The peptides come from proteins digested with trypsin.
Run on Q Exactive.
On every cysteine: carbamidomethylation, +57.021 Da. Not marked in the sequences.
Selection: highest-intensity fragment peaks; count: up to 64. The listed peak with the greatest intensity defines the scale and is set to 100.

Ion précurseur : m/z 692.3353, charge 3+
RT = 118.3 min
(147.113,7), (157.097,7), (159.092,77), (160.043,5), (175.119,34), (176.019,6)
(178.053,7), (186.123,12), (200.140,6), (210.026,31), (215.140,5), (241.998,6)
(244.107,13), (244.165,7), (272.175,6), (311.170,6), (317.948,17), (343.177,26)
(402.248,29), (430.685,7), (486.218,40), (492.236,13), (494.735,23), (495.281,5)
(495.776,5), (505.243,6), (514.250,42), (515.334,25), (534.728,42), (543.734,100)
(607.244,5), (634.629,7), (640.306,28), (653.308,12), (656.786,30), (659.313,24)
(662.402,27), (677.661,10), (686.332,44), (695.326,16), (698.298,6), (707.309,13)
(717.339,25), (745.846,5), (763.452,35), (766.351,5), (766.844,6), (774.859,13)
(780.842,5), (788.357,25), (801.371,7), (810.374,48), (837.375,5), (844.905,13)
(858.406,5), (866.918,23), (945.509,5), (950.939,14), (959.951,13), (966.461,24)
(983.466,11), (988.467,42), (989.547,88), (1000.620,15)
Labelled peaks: y1 = 175.119 | y4 = 402.248 | y5 = 515.334 | y6 = 662.402 | y7 = 763.452 | y9 = 989.547 | y9^2 = 495.281 | y13^2 = 774.859 | y14^2 = 810.374 | y15^2 = 866.918 | y16^2 = 959.951 | y16^3 = 640.306 | y17^2 = 988.467 | y17^3 = 659.313 | b2 = 157.097 | b3 = 343.177 | b8^2 = 486.218 | b9^2 = 543.734 | b11^2 = 656.786 | b12^2 = 707.309 | b13^2 = 780.842 | b14^2 = 837.375 | b17^2 = 950.939 | y13-17^2 = 766.351 | y14-18^2 = 801.371 | y15-17^2 = 858.406 | b9-18^2 = 534.728 | b12-18^2 = 698.298 | prec-18^3 = 686.332 | internal GW = 244.107 | immonium W = 159.092
Likeliest peptide: VGWIADYKDPETFLGVAR and a calcium ion in place of two protons (+37.947 Da), position not fixed by the fragments
Certainty: 0.90
Measured neutral mass: 2073.984 Da